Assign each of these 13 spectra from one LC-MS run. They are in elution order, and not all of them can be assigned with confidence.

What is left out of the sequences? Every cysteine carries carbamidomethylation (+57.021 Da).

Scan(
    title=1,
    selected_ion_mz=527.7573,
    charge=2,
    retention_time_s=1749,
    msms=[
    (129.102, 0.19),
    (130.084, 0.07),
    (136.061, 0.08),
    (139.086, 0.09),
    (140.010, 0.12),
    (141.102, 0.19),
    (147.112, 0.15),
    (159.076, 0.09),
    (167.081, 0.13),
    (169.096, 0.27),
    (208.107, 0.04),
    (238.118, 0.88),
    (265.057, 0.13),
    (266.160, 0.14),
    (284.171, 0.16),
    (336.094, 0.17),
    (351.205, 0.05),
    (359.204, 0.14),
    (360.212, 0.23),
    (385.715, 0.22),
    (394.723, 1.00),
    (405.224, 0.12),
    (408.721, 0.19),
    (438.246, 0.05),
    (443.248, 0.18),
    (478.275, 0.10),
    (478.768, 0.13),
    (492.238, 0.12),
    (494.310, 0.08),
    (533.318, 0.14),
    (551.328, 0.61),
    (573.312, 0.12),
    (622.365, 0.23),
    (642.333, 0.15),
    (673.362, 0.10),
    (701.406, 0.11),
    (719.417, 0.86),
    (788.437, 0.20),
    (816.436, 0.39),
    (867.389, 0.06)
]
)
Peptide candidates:
1) APS(ph)PAGPLHK, near certain, 99%
Theoretical neutral mass: 1053.5008 Da
Precursor error: -0.8 ppm
Explained intensity: 75%
Measured neutral mass: 1053.500 Da
Marked peaks: [(129.10, "y1-H2O"), (130.08, "y1-NH3"), (141.10, "a2"), (147.11, "y1"), (169.10, "b2"), (238.12, "b3-H3PO4"), (265.06, "int PS(ph)"), (266.16, "y2-H2O"), (284.17, "y2"), (336.09, "b3"), (360.21, "y7++"), (394.72, "y8-H3PO4++"), (405.22, "int GPLH"), (443.25, "y9-H3PO4++"), (478.77, "prec-H3PO4++"), (492.24, "y9++"), (494.31, "y4"), (551.33, "y5"), (573.31, "int PAGPLH"), (622.37, "y6"), (673.36, "b8-H3PO4"), (719.42, "y7"), (788.44, "y8-H3PO4")]

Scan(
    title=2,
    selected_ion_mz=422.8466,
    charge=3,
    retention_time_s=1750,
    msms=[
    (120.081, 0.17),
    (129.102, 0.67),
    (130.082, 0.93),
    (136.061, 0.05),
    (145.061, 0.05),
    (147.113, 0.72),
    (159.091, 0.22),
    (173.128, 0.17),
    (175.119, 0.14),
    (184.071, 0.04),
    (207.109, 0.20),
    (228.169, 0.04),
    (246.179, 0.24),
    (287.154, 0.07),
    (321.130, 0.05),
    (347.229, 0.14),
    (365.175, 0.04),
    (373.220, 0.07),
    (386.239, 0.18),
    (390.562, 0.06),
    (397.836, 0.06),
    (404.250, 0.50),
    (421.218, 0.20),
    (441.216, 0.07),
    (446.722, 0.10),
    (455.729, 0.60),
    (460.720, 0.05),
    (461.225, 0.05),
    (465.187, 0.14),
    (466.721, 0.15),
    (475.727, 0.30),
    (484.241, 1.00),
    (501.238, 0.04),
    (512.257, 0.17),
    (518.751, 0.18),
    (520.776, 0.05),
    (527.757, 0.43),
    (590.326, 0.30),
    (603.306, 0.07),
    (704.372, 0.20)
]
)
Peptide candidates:
1) GGSGS(ph)HNWGTVK, very likely, 95%
Theoretical neutral mass: 1265.5190 Da
Precursor error: -0.8 ppm
Explained intensity: 65%
Measured neutral mass: 1265.518 Da
Marked peaks: [(129.10, "y1-H2O"), (145.06, "int GS"), (147.11, "y1"), (159.09, "immonium W"), (184.07, "b3-H2O"), (228.17, "y2-H2O"), (246.18, "y2"), (287.15, "y5-NH3++"), (347.23, "y3"), (386.24, "y4-H2O"), (404.25, "y4"), (421.22, "y7++"), (455.73, "y8-H3PO4++"), (465.19, "b6-H3PO4"), (484.24, "y9-H3PO4++"), (527.76, "y10-H3PO4++"), (590.33, "y5"), (704.37, "y6")]

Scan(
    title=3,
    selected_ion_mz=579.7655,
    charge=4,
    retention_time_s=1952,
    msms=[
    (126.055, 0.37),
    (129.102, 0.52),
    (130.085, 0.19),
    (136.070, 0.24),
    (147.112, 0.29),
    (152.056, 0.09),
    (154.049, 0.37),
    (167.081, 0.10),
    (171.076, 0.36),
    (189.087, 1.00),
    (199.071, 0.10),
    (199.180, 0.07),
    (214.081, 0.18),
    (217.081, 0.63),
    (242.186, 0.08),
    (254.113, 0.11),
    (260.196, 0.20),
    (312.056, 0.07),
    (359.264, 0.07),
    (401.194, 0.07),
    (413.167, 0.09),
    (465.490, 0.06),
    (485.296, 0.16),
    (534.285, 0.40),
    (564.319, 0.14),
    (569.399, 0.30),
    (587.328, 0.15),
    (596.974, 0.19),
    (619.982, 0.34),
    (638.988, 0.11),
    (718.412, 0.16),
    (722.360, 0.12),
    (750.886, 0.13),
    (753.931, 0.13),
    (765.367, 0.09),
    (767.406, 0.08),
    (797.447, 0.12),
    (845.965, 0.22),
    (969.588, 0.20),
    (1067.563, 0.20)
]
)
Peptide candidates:
1) SESGS(ph)PSAGGHSKPPHS(ph)PLVLK, likely, 75%
2) SES(ph)GSPSAGGHSKPPHS(ph)PLVLK, long shot, 15%
The site of the modification is ambiguous.
Measured neutral mass: 2315.033 Da
Marked peaks for the first candidate: [(129.10, "y1-H2O"), (130.09, "y1-NH3"), (147.11, "y1"), (189.09, "a2"), (199.07, "b2-H2O"), (217.08, "b2"), (242.19, "y2-H2O"), (260.20, "y2"), (312.06, "int SGS(ph)"), (359.26, "y3"), (485.30, "y9-H3PO4++"), (534.29, "y9++"), (569.40, "y5"), (596.97, "y17+++"), (718.41, "y14-H3PO4++"), (753.93, "y15-H3PO4++"), (767.41, "y14++"), (797.45, "y16-H3PO4++"), (845.97, "y17-H3PO4++"), (969.59, "y9-H3PO4"), (1067.56, "y9")]

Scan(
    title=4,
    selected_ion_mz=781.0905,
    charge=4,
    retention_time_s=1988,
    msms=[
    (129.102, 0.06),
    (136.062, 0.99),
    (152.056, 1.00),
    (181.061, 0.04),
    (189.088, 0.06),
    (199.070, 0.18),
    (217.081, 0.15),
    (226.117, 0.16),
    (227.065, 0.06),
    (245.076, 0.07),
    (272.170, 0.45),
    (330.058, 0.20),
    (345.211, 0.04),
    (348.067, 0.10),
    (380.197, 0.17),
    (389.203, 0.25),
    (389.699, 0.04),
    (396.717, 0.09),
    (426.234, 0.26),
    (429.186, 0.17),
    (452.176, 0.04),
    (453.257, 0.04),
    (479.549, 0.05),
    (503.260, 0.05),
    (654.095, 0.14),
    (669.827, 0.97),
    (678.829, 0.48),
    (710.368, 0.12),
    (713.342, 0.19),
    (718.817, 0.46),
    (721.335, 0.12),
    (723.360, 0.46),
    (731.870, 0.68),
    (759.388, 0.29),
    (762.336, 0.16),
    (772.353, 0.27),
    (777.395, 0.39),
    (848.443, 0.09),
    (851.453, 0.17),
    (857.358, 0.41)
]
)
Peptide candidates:
1) EDPQARPLEGSSSEDSPPEGQAPPSHS(ph)PR, toss-up, 50%
2) EDPQARPLEGSSSEDSPPEGQAPPS(ph)HSPR, long shot, 10%
The site of the modification is ambiguous.
Measured neutral mass: 3120.333 Da
Marked peaks for the first candidate: [(217.08, "a2"), (227.07, "b2-H2O"), (245.08, "b2"), (272.17, "y2"), (380.20, "y7-H3PO4++"), (429.19, "y7++"), (452.18, "b4-H2O"), (453.26, "int PQAR"), (479.55, "y13+++"), (669.83, "y13-H3PO4++"), (713.34, "y14-H3PO4++"), (718.82, "y13++"), (759.39, "y7-H3PO4"), (762.34, "y14++"), (857.36, "y7")]

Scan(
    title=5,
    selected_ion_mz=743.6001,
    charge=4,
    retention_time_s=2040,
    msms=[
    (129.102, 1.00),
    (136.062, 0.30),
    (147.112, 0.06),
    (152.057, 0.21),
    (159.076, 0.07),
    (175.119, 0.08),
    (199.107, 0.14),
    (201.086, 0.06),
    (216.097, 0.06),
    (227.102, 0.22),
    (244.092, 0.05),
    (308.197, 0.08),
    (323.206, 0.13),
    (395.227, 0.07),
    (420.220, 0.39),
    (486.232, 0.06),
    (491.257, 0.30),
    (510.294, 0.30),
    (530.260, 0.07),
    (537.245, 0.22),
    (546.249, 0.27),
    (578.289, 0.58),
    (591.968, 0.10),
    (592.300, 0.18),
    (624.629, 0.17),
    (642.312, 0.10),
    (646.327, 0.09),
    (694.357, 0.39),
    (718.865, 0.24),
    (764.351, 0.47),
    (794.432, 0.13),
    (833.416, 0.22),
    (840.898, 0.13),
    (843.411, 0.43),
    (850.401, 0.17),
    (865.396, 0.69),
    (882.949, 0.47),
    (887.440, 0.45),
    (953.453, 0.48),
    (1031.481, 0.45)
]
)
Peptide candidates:
1) AEKPPLSASS(ph)PQQRPPEPETGESAGTSR, toss-up, 60%
2) AEKPPLSAS(ph)SPQQRPPEPETGESAGTSR, long shot, 15%
3) AEKPPLSASSPQQRPPEPET(ph)GESAGTSR, long shot, 10%
The site of the modification is ambiguous.
Measured neutral mass: 2970.371 Da
Marked peaks for the first candidate: [(175.12, "y1"), (201.09, "b2"), (216.10, "int SAG"), (308.20, "int PPL"), (323.21, "int KPP"), (395.23, "int PPLS"), (420.22, "y4"), (491.26, "y5"), (537.25, "y11-H2O++"), (546.25, "y11++"), (578.29, "y6"), (764.35, "y8"), (794.43, "b8"), (840.90, "y16-H2O++"), (865.40, "y9"), (953.45, "y18-H2O++")]

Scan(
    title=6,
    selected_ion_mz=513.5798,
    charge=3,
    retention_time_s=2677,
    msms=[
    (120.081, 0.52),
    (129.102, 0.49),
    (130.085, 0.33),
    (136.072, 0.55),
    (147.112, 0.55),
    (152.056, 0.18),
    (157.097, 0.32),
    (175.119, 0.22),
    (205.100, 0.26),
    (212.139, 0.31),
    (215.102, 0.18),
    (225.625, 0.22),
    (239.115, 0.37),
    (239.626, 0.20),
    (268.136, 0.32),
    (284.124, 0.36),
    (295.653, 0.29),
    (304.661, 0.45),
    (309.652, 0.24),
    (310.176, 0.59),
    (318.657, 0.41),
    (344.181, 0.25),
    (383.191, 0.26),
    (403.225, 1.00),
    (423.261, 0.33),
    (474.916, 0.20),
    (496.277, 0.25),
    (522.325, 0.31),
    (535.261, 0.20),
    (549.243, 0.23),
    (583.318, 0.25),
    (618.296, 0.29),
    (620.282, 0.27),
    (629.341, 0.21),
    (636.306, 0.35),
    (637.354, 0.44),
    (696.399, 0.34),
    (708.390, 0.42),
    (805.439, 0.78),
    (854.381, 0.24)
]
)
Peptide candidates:
1) GS(ph)ITHGTPADVLYK, toss-up, 45%
2) GSIT(ph)HGTPADVLYK, toss-up, 45%
3) GSITHGT(ph)PADVLYK, long shot, 5%
The site of the modification is ambiguous.
Measured neutral mass: 1537.718 Da
Marked peaks for the first candidate: [(129.10, "y1-H2O"), (130.09, "y1-NH3"), (147.11, "y1"), (215.10, "int DV"), (239.12, "int TH"), (239.63, "b5-H3PO4++"), (268.14, "b6-H3PO4++"), (284.12, "int PAD"), (310.18, "y2"), (318.66, "b7-H3PO4++"), (383.19, "int PADV"), (403.23, "y7++"), (423.26, "y3"), (496.28, "int PADVL"), (522.33, "y4"), (535.26, "b6-H3PO4"), (636.31, "b7-H3PO4"), (637.35, "y5"), (708.39, "y6"), (805.44, "y7")]

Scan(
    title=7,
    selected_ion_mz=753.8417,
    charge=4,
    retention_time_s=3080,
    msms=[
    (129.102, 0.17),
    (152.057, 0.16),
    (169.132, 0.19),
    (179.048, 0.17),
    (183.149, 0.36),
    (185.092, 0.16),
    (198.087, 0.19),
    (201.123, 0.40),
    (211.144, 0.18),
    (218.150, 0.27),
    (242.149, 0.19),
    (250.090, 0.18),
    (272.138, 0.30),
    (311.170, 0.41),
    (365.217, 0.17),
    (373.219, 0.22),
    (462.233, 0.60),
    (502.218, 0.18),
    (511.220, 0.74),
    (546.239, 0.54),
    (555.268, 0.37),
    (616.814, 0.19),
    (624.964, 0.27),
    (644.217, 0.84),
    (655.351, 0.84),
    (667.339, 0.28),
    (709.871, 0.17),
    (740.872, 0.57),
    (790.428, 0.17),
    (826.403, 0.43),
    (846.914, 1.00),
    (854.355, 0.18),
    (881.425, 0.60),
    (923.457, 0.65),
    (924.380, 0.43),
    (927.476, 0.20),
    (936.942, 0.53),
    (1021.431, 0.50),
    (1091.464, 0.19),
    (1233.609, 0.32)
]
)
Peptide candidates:
1) HGGS(ph)PQPLATTPLSQEPVNPPSEAS(ph)PTR, toss-up, 50%
2) HGGS(ph)PQPLATTPLSQEPVNPPS(ph)EASPTR, long shot, 10%
The site of the modification is ambiguous.
Measured neutral mass: 3011.338 Da
Marked peaks for the first candidate: [(311.17, "int PVN"), (373.22, "y3"), (462.23, "y9-H3PO4++"), (502.22, "y9-H2O++"), (511.22, "y9++"), (546.24, "b6-H3PO4"), (644.22, "b6"), (826.40, "y8-H3PO4"), (854.36, "b8"), (923.46, "y9-H3PO4"), (924.38, "y8"), (1021.43, "y9"), (1233.61, "y12-H3PO4")]

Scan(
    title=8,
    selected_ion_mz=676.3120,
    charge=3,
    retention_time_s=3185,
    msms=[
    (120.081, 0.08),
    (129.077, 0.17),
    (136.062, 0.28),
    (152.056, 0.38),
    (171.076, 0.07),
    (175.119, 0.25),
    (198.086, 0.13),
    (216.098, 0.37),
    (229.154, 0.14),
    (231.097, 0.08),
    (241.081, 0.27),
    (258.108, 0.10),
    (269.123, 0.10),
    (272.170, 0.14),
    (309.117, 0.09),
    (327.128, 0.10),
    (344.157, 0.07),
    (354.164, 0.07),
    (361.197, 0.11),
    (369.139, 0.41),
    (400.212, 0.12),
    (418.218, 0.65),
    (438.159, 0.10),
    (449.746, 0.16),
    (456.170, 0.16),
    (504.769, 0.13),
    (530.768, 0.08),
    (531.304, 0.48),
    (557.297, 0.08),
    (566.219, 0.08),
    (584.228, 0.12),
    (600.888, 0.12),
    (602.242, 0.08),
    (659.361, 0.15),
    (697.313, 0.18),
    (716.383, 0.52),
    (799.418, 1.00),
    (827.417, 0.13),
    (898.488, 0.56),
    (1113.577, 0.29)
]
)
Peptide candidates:
1) EEQSQITSQVT(ph)GQIGWR, near certain, 99%
Theoretical neutral mass: 2025.9157 Da
Precursor error: -0.8 ppm
Explained intensity: 74%
Measured neutral mass: 2025.914 Da
Marked peaks: [(175.12, "y1"), (198.09, "int QS-H2O"), (216.10, "int QS"), (231.10, "a2"), (241.08, "b2-H2O"), (258.11, "int EQ"), (344.16, "int QSQ"), (361.20, "y2"), (369.14, "b3-H2O"), (400.21, "y7-H3PO4++"), (418.22, "y3"), (449.75, "y8-H3PO4++"), (456.17, "b4-H2O"), (531.30, "y4"), (557.30, "y10-H3PO4++"), (584.23, "b5-H2O"), (602.24, "b5"), (659.36, "y5"), (697.31, "b6-H2O"), (716.38, "y6"), (799.42, "y7-H3PO4"), (898.49, "y8-H3PO4"), (1113.58, "y10-H3PO4")]

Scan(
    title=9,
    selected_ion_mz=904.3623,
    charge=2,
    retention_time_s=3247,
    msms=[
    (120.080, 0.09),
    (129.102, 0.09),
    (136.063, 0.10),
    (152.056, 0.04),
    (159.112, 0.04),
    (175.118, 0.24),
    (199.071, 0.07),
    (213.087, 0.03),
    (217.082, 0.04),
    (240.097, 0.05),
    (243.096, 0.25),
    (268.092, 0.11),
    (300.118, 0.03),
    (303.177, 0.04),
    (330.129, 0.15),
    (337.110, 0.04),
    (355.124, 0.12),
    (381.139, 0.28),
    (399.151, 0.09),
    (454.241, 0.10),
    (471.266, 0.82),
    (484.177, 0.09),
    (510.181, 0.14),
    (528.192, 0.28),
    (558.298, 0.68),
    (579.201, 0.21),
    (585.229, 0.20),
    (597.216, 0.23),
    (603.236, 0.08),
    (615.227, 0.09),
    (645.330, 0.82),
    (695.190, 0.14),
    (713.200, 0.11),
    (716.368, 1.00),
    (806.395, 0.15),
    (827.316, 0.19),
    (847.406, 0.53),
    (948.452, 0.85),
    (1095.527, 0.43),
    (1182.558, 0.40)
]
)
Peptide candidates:
1) (ac)-AESS(ph)ESFTMASSPAQR, very likely, 95%
Theoretical neutral mass: 1806.7132 Da
Precursor error: -1.7 ppm
Explained intensity: 77%
Measured neutral mass: 1806.710 Da
Marked peaks: [(120.08, "immonium F"), (175.12, "y1"), (199.07, "int ES-H2O"), (217.08, "int ES"), (243.10, "b2"), (303.18, "y2"), (330.13, "b3"), (399.15, "b4-H3PO4"), (454.24, "y4-NH3"), (471.27, "y4"), (528.19, "b5-H3PO4"), (558.30, "y5"), (615.23, "b6-H3PO4"), (645.33, "y6"), (695.19, "b6-H2O"), (713.20, "b6"), (716.37, "y7"), (847.41, "y8"), (948.45, "y9"), (1095.53, "y10"), (1182.56, "y11")]

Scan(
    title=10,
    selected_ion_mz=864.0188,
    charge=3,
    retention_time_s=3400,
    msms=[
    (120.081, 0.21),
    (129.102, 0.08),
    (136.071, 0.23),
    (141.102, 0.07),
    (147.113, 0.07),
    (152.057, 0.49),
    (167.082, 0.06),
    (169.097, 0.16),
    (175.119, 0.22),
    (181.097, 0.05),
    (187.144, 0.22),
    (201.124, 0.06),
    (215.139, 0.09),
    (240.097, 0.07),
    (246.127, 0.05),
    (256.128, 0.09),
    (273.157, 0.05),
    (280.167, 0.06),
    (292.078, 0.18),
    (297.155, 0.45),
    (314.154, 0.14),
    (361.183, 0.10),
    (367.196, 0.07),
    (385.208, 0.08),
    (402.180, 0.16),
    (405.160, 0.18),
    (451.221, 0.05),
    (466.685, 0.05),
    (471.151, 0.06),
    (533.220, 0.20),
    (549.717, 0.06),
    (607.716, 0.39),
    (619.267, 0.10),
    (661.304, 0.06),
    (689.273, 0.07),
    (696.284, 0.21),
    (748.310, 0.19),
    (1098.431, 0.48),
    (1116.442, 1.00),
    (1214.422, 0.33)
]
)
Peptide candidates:
1) MCLQYPSLSPAQPSS(ph)DEEEGER, toss-up, 55%
2) MCLQYPSLSPAQPS(ph)SDEEEGER, long shot, 35%
The site of the modification is ambiguous.
Measured neutral mass: 2589.035 Da
Marked peaks for the first candidate: [(141.10, "int PA-CO"), (169.10, "int PA"), (175.12, "y1"), (181.10, "y3++"), (201.12, "int SL"), (256.13, "int SPA"), (292.08, "b2"), (297.16, "int PAQ"), (361.18, "y3"), (385.21, "int PSLS"), (402.18, "int CLQ"), (405.16, "b3"), (466.69, "y8-H3PO4++"), (533.22, "b4"), (607.72, "y10++"), (619.27, "y5"), (696.28, "b5"), (748.31, "y6"), (1116.44, "y10-H3PO4"), (1214.42, "y10")]

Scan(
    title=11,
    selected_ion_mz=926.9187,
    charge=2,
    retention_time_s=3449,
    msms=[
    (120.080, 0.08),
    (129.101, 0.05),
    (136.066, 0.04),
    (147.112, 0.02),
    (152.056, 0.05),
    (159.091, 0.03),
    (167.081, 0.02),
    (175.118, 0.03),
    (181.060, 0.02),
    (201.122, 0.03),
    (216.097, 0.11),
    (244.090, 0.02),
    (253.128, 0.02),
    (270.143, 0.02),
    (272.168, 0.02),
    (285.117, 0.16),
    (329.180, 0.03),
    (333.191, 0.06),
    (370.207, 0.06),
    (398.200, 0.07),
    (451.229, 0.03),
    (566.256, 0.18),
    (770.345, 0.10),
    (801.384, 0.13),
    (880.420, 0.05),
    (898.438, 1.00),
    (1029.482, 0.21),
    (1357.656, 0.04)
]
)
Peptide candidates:
1) SQS(ph)LSLQMPPQQDWK, very likely, 95%
Theoretical neutral mass: 1851.8227 Da
Precursor error: +0.1 ppm
Explained intensity: 83%
Measured neutral mass: 1851.823 Da
Marked peaks: [(129.10, "y1-H2O"), (147.11, "y1"), (159.09, "immonium W"), (201.12, "int LS"), (216.10, "b2"), (244.09, "int QD"), (285.12, "b3-H3PO4"), (329.18, "int SLQ"), (333.19, "y2"), (398.20, "b4-H3PO4"), (451.23, "int PPQQ"), (566.26, "int PPQQD"), (801.38, "y6"), (880.42, "y7-H2O"), (898.44, "y7"), (1029.48, "y8"), (1357.66, "y11")]

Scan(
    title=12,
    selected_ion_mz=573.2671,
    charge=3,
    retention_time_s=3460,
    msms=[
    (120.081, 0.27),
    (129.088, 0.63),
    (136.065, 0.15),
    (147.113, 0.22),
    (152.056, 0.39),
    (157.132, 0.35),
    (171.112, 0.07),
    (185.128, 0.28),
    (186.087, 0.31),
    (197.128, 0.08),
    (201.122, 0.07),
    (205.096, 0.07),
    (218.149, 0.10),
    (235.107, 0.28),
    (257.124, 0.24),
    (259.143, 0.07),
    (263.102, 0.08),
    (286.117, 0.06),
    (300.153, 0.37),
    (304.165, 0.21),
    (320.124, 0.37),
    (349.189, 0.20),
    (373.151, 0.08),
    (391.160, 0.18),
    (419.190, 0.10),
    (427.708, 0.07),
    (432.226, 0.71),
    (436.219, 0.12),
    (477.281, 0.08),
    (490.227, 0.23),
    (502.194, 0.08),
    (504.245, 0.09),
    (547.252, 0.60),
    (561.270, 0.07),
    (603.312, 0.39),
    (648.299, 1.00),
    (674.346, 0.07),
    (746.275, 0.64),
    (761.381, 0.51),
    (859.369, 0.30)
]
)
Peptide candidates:
1) LADFGVAGQLTDT(ph)MAK, near certain, 99%
Theoretical neutral mass: 1716.7794 Da
Precursor error: +0.0 ppm
Explained intensity: 79%
Measured neutral mass: 1716.779 Da
Marked peaks: [(120.08, "immonium F"), (147.11, "y1"), (157.13, "a2"), (171.11, "int VA"), (185.13, "b2"), (186.09, "int GQ"), (201.12, "y2-NH3"), (205.10, "int FG"), (218.15, "y2"), (235.11, "int DF-CO"), (257.12, "int AGQ"), (263.10, "int DF"), (300.15, "b3"), (304.17, "int FGV"), (320.12, "int DFG"), (349.19, "y3"), (391.16, "int ADFG"), (419.19, "int DFGV"), (432.23, "y4-H3PO4"), (504.25, "b5"), (547.25, "y5-H3PO4"), (603.31, "b6"), (648.30, "y6-H3PO4"), (674.35, "b7"), (746.28, "y6"), (761.38, "y7-H3PO4"), (859.37, "y7")]

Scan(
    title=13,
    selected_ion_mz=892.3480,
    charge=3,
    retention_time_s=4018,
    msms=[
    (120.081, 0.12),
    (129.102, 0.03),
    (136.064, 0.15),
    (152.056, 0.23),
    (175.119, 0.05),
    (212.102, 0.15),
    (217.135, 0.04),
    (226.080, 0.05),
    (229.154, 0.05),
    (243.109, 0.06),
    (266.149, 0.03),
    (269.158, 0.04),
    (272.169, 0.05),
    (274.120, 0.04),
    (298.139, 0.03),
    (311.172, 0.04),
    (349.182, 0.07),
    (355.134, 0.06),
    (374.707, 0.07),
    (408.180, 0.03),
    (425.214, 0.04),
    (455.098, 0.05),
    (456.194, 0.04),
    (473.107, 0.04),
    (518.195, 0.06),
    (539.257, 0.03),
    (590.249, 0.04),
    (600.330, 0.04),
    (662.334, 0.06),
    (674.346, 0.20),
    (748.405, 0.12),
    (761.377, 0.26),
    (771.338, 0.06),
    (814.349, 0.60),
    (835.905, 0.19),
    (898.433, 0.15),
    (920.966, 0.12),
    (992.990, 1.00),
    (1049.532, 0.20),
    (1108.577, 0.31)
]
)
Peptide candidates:
1) (pyro)-QRPSY(ph)DIFEDSDDS(ph)EPGGPPAPR, long shot, 15%
2) (pyro)-QRPSY(ph)DIFEDS(ph)DDSEPGGPPAPR, long shot, 15%
3) (pyro)-QRPSYDIFEDS(ph)DDS(ph)EPGGPPAPR, long shot, 10%
4) (pyro)-QRPS(ph)YDIFEDSDDS(ph)EPGGPPAPR, long shot, 5%
The site of the modification is ambiguous.
Measured neutral mass: 2674.022 Da
Marked peaks for the first candidate: [(120.08, "immonium F"), (175.12, "y1"), (269.16, "y5++"), (272.17, "y2"), (374.71, "y8++"), (748.41, "y8")]

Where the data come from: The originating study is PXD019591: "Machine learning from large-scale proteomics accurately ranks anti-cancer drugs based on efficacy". Derived from Homo sapiens. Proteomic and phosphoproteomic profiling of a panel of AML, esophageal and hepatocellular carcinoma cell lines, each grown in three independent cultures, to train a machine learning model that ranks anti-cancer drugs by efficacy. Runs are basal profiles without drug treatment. Sample details: material: cancer cell line. Peptides were produced with trypsin as the protease. The data come from Q Exactive Plus.